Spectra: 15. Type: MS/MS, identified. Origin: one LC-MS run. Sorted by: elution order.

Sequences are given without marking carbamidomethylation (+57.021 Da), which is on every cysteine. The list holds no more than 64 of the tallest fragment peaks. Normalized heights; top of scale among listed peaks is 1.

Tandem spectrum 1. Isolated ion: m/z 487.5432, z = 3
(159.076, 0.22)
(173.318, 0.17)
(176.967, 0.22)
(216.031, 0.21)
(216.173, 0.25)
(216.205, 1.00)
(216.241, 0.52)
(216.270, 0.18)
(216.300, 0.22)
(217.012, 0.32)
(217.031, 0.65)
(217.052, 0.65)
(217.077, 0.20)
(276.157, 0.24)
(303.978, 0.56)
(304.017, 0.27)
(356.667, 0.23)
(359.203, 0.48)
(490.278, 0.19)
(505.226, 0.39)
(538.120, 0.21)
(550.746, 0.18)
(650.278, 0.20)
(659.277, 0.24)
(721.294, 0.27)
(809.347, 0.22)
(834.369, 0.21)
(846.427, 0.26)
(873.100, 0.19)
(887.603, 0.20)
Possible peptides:
#1 GSESHELSEGGDEK	0.90
Mods: none
Monoisotopic mass: 1459.6063 Da
Backbone bonds with an ion: 5 of 13
From protein: Capping protein regulator and myosin 1 linker 1 (CARMIL1, A0AAA9SUW9)
Protein's organism: Bos taurus
What each peak is: {"y2": 276.157, "y5": 505.226, "y7": 721.294, "y8": 834.369, "y10++": 550.746, "y12-NH3++": 650.278, "b8-H2O": 809.347}

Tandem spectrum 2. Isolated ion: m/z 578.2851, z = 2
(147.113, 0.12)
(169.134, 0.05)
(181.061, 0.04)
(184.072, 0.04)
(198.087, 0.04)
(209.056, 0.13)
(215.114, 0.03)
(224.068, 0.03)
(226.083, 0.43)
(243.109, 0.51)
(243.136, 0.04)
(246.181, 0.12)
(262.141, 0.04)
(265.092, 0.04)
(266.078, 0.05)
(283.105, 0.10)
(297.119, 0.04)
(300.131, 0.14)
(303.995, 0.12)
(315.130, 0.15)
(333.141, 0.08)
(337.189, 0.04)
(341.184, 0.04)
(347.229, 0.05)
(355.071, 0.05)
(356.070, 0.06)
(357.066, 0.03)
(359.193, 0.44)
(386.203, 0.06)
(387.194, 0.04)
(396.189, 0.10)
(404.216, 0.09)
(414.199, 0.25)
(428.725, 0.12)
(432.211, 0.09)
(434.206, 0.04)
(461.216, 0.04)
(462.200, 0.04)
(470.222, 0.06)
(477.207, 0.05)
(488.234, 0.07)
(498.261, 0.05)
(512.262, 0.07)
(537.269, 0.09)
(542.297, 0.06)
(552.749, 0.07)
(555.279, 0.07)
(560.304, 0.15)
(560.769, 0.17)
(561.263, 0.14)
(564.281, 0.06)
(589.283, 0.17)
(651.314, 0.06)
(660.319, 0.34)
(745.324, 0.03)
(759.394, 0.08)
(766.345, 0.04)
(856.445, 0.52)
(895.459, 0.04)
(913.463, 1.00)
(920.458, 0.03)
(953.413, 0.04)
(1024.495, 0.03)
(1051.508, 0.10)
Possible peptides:
#1 NQGPVATEPDK	0.99
Mods: none
Monoisotopic mass: 1154.5568 Da
Backbone bonds with an ion: 9 of 10
From protein: Microtubule associated protein 6 (MAP6, E1B919)
Protein's organism: Bos taurus
What each peak is: {"y1": 147.113, "y2": 262.141, "y3": 359.193, "y4": 488.234, "y5": 589.283, "y6": 660.319, "y7": 759.394, "y8": 856.445, "y8++": 428.725, "y9": 913.463, "b2": 243.109, "b3": 300.131, "y3-H2O": 341.184, "y4-H2O": 470.222, "y9-H2O": 895.459, "y10-NH3": 1024.495, "y10-H2O++": 512.262, "b2-NH3": 226.083, "b3-NH3": 283.105, "b7-NH3": 651.314, "a2": 215.114}

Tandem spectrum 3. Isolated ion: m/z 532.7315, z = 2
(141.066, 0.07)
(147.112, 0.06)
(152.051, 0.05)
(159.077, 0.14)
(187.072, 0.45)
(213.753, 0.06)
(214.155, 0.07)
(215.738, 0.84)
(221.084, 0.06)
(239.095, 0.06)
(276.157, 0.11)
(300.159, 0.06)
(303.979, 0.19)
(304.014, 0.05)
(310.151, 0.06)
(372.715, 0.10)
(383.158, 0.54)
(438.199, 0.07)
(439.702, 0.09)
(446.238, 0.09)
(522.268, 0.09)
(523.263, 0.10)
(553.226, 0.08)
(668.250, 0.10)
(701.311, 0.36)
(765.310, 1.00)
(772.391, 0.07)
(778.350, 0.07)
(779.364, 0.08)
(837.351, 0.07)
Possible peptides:
#1 GEIPDDM[+15.9949]GSK	0.99
Mods: oxidation on M7
Monoisotopic mass: 1063.4492 Da
Backbone bonds with an ion: 6 of 9
From protein: Disks large homolog 1 (DLG1, A0A3Q1MWN1)
Protein's organism: Bos taurus
What each peak is: {"y1": 147.112, "y4": 438.199, "y5": 553.226, "y6": 668.250, "y7": 765.310, "y7++": 383.158, "y8++": 439.702, "b2": 187.072, "b3": 300.159, "y7-CH4SO": 701.311, "a2": 159.077}

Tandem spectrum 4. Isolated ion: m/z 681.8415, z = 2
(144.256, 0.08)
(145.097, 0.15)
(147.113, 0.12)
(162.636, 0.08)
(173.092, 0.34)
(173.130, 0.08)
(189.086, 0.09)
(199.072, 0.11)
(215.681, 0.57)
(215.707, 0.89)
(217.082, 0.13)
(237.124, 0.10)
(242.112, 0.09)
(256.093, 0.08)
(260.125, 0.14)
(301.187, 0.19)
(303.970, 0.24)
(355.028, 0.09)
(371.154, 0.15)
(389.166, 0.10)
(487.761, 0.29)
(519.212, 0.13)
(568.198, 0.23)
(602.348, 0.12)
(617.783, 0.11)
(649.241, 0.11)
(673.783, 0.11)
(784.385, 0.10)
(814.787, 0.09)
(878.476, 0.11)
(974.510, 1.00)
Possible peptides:
#1 TASEPSTSPSASLK	0.90
Mods: none
Monoisotopic mass: 1361.6674 Da
Backbone bonds with an ion: 5 of 13
From protein: Integrator complex subunit 12 (INTS12, Q32LL5)
Protein's organism: Bos taurus
What each peak is: {"y1": 147.113, "y6": 602.348, "y10": 974.510, "y10++": 487.761, "b2": 173.092, "b3": 260.125, "b4": 389.166, "b3-H2O": 242.112, "b4-H2O": 371.154, "a2": 145.097, "int ST": 189.086, "int SE-H2O": 199.072, "int SE": 217.082}

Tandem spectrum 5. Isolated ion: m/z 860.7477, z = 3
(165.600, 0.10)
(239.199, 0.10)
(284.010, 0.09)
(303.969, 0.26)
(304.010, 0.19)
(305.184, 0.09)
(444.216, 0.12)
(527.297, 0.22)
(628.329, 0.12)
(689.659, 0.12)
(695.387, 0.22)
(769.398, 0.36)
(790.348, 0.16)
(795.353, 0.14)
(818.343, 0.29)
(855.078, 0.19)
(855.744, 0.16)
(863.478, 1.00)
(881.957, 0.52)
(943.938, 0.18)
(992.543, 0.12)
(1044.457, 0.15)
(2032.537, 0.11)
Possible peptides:
#1 YSEATEHPGAPPSHQQPAPAPPSAR	0.90
Mods: none
Monoisotopic mass: 2579.2153 Da
Backbone bonds with an ion: 6 of 24
From protein: Microtubule associated protein 6 (MAP6, E1B919)
Protein's organism: Bos taurus
What each peak is: {"y5": 527.297, "y7": 695.387, "y9": 863.478, "y15++": 769.398, "y18++": 881.957, "b7": 818.343, "b15++": 795.353, "parent-NH3+++": 855.078}

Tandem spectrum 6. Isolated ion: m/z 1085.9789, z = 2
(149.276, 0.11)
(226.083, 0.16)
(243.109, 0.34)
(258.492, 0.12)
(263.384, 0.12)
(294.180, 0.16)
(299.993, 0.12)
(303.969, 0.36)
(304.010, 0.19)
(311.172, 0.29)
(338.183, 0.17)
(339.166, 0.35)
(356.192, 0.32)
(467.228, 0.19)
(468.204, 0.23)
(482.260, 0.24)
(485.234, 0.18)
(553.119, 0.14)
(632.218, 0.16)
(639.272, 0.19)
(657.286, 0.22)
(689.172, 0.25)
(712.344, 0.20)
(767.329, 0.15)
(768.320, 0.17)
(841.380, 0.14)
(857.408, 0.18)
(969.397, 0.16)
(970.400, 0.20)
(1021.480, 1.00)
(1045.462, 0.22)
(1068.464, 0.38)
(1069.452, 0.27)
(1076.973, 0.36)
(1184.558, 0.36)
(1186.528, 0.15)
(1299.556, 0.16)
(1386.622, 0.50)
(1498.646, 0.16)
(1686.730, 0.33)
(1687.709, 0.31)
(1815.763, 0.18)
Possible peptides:
#1 QNIEGDQSDVPM[+15.9949]ETETSFK	0.99
Mods: oxidation on M12
Monoisotopic mass: 2169.9372 Da
Backbone bonds with an ion: 11 of 18
From protein: Heat shock 70 kDa protein 4L (HSPA4L, A0A3Q1M7L5)
Protein's organism: Bos taurus
What each peak is: {"y2": 294.180, "y4": 482.260, "y6": 712.344, "y7": 841.380, "y10": 1184.558, "y11": 1299.556, "y12": 1386.622, "y15": 1686.730, "y16": 1815.763, "b2": 243.109, "b3": 356.192, "b4": 485.234, "b6": 657.286, "y8-H2O": 970.400, "y9-CH4SO": 1021.480, "b2-NH3": 226.083, "b3-H2O": 338.183, "b3-NH3": 339.166, "b4-H2O": 467.228, "b4-NH3": 468.204, "b6-H2O": 639.272, "b7-H2O": 767.329, "b7-NH3": 768.320, "b9-H2O": 969.397, "b10-H2O": 1068.464, "b10-NH3": 1069.452, "parent-H2O++": 1076.973}

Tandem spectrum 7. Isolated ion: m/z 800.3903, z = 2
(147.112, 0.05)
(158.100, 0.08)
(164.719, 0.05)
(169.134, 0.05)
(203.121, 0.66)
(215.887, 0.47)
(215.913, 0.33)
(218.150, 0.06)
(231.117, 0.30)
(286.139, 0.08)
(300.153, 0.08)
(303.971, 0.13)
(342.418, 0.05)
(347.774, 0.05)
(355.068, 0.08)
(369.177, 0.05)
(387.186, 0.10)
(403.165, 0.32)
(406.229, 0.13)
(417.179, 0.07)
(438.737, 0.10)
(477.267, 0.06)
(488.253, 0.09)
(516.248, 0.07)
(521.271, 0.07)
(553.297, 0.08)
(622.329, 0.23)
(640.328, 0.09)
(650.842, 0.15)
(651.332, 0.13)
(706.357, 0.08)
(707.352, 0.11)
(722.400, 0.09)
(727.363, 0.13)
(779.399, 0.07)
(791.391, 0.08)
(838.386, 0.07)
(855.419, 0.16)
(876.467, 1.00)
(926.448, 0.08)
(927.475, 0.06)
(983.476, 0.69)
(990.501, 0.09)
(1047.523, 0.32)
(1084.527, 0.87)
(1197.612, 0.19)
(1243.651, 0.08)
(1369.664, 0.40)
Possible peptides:
#1 MVGDITGAQSYASTAK	0.99
Mods: none
Monoisotopic mass: 1598.7610 Da
Backbone bonds with an ion: 12 of 15
What each peak is: {"y1": 147.112, "y2": 218.150, "y4": 406.229, "y5": 477.267, "y6": 640.328, "y7": 727.363, "y8": 855.419, "y9": 926.448, "y10": 983.476, "y11": 1084.527, "y12": 1197.612, "y14": 1369.664, "b2": 231.117, "b4": 403.165, "b5": 516.248, "y8-NH3": 838.386, "a2": 203.121, "a5": 488.253, "parent-H2O++": 791.391, "int GDI": 286.139, "int GDIT": 387.186}

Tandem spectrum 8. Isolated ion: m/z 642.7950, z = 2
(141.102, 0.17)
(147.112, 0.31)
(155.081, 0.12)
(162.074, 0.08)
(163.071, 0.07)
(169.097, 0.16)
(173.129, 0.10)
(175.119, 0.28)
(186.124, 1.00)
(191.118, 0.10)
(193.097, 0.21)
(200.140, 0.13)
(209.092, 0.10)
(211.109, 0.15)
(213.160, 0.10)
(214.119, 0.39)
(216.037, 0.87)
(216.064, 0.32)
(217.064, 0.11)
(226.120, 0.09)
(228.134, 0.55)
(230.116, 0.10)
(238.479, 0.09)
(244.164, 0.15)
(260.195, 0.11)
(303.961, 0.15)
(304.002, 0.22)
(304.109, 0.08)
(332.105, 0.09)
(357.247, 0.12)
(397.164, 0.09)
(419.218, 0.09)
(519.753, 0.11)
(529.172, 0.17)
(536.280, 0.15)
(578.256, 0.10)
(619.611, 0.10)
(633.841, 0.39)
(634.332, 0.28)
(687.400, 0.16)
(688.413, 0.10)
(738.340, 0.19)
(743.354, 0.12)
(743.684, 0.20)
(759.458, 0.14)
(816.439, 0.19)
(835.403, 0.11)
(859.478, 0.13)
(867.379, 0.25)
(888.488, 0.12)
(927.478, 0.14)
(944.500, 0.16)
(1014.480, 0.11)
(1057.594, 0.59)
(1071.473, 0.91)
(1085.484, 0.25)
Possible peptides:
#1 NVGFESDGGGAFK	0.90
Mods: none
Monoisotopic mass: 1283.5782 Da
Backbone bonds with an ion: 5 of 12
From protein: Nuclear pore complex protein Nup50 (NUP50, A0AAA9TU20)
Protein's organism: Bos taurus
What each peak is: {"y1": 147.112, "y6": 536.280, "y8": 738.340, "y9": 867.379, "y11": 1071.473, "b2": 214.119, "a2": 186.124, "int ESD": 332.105}

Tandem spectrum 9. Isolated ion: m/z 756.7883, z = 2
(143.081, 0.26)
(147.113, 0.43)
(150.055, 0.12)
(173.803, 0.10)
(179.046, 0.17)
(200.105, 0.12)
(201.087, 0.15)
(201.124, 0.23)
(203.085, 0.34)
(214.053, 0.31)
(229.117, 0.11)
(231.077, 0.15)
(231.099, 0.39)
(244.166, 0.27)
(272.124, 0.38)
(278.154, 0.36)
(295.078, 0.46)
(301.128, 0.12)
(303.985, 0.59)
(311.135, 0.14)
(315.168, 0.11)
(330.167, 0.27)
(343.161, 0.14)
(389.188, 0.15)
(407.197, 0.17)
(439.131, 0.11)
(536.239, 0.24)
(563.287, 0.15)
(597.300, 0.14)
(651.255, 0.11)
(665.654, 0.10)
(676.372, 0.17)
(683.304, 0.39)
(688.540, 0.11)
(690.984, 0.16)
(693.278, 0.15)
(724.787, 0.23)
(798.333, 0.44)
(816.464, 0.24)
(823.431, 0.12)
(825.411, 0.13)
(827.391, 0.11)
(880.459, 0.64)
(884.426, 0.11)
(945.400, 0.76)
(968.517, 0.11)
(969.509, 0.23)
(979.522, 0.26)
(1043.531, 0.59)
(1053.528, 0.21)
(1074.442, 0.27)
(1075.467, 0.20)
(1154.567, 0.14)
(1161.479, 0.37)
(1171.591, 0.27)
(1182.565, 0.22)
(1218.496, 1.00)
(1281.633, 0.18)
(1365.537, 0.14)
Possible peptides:
#1 M[+15.9949]M[+15.9949]GSEFDFEEMK	0.99
Mods: oxidation on M1 and oxidation on M2
Monoisotopic mass: 1511.5619 Da
Backbone bonds with an ion: 11 of 11
From protein: Rab GDP dissociation inhibitor beta (GDI2, P50397)
Protein's organism: Bos taurus
What each peak is: {"y1": 147.113, "y2": 278.154, "y3": 407.197, "y4": 536.239, "y5": 683.304, "y6": 798.333, "y7": 945.400, "y8": 1074.442, "y9": 1161.479, "y10": 1218.496, "y11": 1365.537, "b2": 295.078, "b4": 439.131, "y3-H2O": 389.188, "parent-CH4SO++": 724.787}

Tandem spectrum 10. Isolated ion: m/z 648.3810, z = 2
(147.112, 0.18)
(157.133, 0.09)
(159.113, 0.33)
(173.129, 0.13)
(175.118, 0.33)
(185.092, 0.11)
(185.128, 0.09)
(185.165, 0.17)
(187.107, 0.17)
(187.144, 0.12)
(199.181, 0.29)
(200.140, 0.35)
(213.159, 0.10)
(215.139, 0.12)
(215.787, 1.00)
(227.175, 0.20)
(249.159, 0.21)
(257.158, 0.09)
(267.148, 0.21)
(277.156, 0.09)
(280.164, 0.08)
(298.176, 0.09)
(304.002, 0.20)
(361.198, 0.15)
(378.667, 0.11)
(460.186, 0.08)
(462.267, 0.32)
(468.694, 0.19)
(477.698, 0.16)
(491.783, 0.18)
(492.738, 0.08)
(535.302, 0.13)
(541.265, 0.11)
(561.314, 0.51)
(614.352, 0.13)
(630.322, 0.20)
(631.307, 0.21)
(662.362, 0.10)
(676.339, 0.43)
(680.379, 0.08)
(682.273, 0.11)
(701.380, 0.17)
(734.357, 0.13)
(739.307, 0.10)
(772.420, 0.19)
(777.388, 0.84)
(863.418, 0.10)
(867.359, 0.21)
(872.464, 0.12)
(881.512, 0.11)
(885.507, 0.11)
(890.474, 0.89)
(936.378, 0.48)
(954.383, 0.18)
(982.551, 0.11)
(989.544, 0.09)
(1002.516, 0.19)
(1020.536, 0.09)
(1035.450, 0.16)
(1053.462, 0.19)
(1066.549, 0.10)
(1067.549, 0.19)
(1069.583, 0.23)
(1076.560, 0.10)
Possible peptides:
#1 LISPLASPVDGVK	0.90
Mods: none
Monoisotopic mass: 1294.7497 Da
Backbone bonds with an ion: 7 of 12
From protein: AT-hook containing transcription factor 1 (AHCTF1, A0ABI0NZI5)
Protein's organism: Bos taurus
What each peak is: {"y1": 147.112, "y6": 614.352, "y7": 701.380, "y8": 772.420, "y9": 885.507, "y10": 982.551, "y10++": 491.783, "y11": 1069.583, "y11++": 535.302, "b2": 227.175, "a2": 199.181}
Another precursor seems to contribute: SVEHNDGQSVLTDSLWR/3 at m/z 648.31, with y1 175.118, b2 187.107, y2 361.198, y4 561.314, y5 676.339, b6 682.273, y6 777.388, b8 867.359, y7 890.474, y8 989.544, b10 1053.462

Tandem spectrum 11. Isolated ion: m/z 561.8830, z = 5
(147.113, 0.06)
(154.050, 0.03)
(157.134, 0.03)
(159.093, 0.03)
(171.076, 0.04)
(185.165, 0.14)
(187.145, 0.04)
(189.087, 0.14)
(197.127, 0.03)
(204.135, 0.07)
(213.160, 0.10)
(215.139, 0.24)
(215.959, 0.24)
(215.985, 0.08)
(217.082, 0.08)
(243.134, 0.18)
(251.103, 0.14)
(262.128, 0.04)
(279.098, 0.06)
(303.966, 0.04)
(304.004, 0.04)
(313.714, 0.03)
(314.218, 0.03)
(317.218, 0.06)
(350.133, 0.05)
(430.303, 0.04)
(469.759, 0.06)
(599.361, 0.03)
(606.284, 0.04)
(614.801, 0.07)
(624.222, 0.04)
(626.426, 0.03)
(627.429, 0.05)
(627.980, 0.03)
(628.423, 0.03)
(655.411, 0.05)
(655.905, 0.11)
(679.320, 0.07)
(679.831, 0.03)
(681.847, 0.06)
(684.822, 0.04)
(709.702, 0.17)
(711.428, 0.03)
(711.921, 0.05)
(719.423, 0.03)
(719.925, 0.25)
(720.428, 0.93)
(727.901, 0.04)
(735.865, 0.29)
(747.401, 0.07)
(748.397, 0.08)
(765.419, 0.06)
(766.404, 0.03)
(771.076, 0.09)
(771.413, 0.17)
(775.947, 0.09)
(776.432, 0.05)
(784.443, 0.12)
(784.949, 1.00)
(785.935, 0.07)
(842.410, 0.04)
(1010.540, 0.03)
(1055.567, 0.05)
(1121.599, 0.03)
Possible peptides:
#1 SEDYALPSYVDRRDYPLPDVAHVK	0.90
Mods: none
Monoisotopic mass: 2804.3770 Da
Backbone bonds with an ion: 6 of 23
From protein: Cytochrome c oxidase subunit 4 isoform 1, mitochondrial (COX4I1, P00423)
Protein's organism: Bos taurus
What each peak is: {"y1": 147.113, "y7": 765.419, "y18+++": 709.702, "y19+++": 747.401, "y20+++": 771.076, "b2": 217.082, "y7-NH3": 748.397, "y10-NH3": 1121.599, "a2": 189.087, "y20+++ isotope": 771.413}

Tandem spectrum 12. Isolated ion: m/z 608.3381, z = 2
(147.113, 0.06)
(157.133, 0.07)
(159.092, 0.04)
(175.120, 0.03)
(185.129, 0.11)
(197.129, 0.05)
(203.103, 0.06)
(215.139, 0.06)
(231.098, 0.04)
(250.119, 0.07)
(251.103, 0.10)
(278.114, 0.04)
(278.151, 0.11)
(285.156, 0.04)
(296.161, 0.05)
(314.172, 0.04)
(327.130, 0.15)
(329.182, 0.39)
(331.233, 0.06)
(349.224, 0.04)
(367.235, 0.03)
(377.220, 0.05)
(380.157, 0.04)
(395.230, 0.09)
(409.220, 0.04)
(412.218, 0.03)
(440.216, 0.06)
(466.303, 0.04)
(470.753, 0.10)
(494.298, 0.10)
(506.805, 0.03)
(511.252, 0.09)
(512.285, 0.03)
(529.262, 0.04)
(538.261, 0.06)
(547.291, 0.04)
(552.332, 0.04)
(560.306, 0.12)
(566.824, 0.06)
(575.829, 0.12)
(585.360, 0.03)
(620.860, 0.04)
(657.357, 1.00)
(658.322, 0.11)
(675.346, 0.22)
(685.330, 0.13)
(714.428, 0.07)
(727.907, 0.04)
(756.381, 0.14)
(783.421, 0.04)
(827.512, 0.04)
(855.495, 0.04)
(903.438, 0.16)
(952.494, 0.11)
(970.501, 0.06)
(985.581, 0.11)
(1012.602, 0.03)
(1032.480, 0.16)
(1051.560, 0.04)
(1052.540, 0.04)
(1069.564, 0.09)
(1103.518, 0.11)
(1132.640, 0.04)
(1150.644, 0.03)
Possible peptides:
#1 TESALNALLQR	0.90
Mods: none
Monoisotopic mass: 1214.6619 Da
Backbone bonds with an ion: 4 of 10
From protein: Neuronal pentraxin 2 (NPTX2, A0AAA9SAB8)
Protein's organism: Bos taurus
What each peak is: {"y1": 175.120, "y6": 714.428, "y7": 827.512, "y9": 985.581, "b2": 231.098, "a2": 203.103}
Another precursor seems to contribute: IAEFAFEYAR/2 at m/z 608.80, with b2 185.129, b3 314.172, y3 409.220, y4 538.261, y5 685.330, y7 903.438, y8 1032.480, y9 1103.518

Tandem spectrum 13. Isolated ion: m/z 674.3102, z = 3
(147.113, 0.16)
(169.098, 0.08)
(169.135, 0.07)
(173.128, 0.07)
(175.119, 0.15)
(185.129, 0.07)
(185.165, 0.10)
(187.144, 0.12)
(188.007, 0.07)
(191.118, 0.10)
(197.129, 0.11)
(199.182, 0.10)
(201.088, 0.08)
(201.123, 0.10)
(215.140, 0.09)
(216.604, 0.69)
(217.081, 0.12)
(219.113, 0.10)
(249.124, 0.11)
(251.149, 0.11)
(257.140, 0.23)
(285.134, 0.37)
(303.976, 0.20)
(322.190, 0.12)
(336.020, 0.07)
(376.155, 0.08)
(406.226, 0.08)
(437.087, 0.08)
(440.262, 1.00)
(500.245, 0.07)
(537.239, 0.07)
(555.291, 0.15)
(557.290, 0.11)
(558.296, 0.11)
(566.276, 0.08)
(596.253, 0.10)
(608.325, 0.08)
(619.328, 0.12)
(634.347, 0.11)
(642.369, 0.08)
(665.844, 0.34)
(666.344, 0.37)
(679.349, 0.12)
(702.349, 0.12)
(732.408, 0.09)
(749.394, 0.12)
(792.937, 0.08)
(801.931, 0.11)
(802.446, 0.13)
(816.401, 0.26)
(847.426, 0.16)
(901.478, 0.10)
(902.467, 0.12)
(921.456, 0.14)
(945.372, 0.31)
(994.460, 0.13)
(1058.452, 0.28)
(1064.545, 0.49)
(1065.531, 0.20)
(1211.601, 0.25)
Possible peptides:
#1 SGEHGQSFDLFNFDPAPR	0.90
Mods: none
Monoisotopic mass: 2019.9075 Da
Backbone bonds with an ion: 7 of 17
From protein: Protein prune homolog 2 (PRUNE2, A0AAA9TXJ2)
Protein's organism: Bos taurus
What each peak is: {"y1": 175.119, "y4": 440.262, "y5": 555.291, "y6": 702.349, "y7": 816.401, "b9": 945.372, "b10": 1058.452}

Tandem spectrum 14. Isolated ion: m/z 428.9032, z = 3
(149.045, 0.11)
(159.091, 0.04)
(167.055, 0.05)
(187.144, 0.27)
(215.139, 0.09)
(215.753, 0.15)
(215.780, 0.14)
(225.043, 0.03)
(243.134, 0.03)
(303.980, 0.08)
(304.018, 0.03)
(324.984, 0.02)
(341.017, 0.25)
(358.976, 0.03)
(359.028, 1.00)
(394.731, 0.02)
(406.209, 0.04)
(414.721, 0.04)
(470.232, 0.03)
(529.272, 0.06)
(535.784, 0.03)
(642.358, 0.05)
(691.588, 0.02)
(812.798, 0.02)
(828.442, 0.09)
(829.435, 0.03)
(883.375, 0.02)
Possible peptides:
#1 TLLEWLTHSGK	0.90
Mods: none
Monoisotopic mass: 1283.6874 Da
Backbone bonds with an ion: 4 of 10
From protein: Acyl-coenzyme A thioesterase 13 (ACOT13, F6QGE6)
Protein's organism: Bos taurus
What each peak is: {"y5": 529.272, "y6": 642.358, "y7": 828.442, "y7++": 414.721, "y9++": 535.784, "b2": 215.139, "y7-NH3++": 406.209, "y8-H2O++": 470.232, "a2": 187.144, "imm. W": 159.091}

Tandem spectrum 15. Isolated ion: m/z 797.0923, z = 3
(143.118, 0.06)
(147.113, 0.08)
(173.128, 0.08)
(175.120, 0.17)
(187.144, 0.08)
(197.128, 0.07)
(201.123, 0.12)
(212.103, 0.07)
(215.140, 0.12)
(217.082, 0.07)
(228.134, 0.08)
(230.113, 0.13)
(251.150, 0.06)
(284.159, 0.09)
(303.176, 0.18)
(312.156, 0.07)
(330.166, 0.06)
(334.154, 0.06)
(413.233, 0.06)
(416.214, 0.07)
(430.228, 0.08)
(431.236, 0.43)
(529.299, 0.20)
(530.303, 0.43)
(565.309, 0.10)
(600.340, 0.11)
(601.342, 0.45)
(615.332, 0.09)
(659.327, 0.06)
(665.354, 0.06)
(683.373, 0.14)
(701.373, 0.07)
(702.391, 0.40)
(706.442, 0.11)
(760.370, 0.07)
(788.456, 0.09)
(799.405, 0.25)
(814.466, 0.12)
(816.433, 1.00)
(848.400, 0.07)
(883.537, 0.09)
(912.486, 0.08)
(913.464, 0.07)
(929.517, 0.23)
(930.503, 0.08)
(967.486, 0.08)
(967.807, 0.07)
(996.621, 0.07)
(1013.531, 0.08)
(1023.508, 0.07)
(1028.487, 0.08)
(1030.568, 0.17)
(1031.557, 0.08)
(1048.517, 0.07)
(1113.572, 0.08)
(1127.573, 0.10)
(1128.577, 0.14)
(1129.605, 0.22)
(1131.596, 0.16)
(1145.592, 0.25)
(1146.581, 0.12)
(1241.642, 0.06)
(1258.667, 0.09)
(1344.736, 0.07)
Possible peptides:
#1 LSTQVATLTSELDTLNTAVQQR	0.99
Mods: none
Monoisotopic mass: 2388.2496 Da
Backbone bonds with an ion: 17 of 21
From protein: Nuclear mitotic apparatus protein 1 (NUMA1, A0ABI0P0E9)
Protein's organism: Bos taurus
What each peak is: {"y1": 175.120, "y2": 303.176, "y3": 431.236, "y4": 530.303, "y5": 601.342, "y6": 702.391, "y7": 816.433, "y8": 929.517, "y9": 1030.568, "y10": 1145.592, "y11": 1258.667, "b2": 201.123, "b4": 430.228, "b5": 529.299, "b6": 600.340, "b7": 701.373, "b8": 814.466, "b11": 1131.596, "y7-NH3": 799.405, "y8-NH3": 912.486, "y9-NH3": 1013.531, "y10-H2O": 1127.573, "y10-NH3": 1128.577, "y11-NH3": 1241.642, "y21-H2O++": 1129.605, "b3-H2O": 284.159, "b7-H2O": 683.373, "b11-H2O": 1113.572, "a2": 173.128, "int TL-CO": 187.144, "int TL-H2O": 197.128, "int TQ-H2O": 212.103, "int TL": 215.140, "int SE": 217.082, "int QV": 228.134, "int TQ": 230.113, "int SEL-H2O": 312.156, "int SEL": 330.166, "int STQV": 416.214}

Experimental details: Taxon: Bos taurus. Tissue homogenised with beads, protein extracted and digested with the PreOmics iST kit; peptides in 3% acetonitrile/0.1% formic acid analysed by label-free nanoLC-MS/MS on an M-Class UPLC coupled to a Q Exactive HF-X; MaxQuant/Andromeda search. Sample conditions: material: hypothalamic arcuate nucleus. enzyme=trypsin. Peptide fragmentation: HCD.